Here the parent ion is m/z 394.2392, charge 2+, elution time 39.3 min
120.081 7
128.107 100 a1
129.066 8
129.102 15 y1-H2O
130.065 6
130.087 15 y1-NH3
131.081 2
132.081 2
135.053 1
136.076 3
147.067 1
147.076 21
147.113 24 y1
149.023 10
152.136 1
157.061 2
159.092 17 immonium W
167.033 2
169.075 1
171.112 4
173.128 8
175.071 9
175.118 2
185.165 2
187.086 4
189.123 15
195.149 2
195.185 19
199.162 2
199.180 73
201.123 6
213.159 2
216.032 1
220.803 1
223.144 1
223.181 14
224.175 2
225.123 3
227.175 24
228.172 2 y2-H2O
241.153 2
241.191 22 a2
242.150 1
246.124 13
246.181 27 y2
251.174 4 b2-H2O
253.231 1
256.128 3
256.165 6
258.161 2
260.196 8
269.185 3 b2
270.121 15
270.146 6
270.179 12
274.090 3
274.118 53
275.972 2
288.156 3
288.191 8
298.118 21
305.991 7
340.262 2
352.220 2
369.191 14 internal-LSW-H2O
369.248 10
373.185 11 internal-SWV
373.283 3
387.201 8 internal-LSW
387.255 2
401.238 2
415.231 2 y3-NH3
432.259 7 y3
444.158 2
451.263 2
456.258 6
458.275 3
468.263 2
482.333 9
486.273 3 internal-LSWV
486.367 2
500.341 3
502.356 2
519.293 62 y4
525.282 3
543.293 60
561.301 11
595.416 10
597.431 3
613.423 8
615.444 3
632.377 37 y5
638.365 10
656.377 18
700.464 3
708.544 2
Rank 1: (ac)-LLSWVK
Probability: 99%
Elemental formula: C39H62N8O9
Calculated monoisotopic mass: 786.4640 Da
Matched intensity: 38%
Cleavages seen: 5 of 5
Organism: Homo sapiens
Residues the ladder does not order: none

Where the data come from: The sample was sourced from Homo sapiens. The proteins underwent trypsin digestion. How were the ions fragmented? By HCD.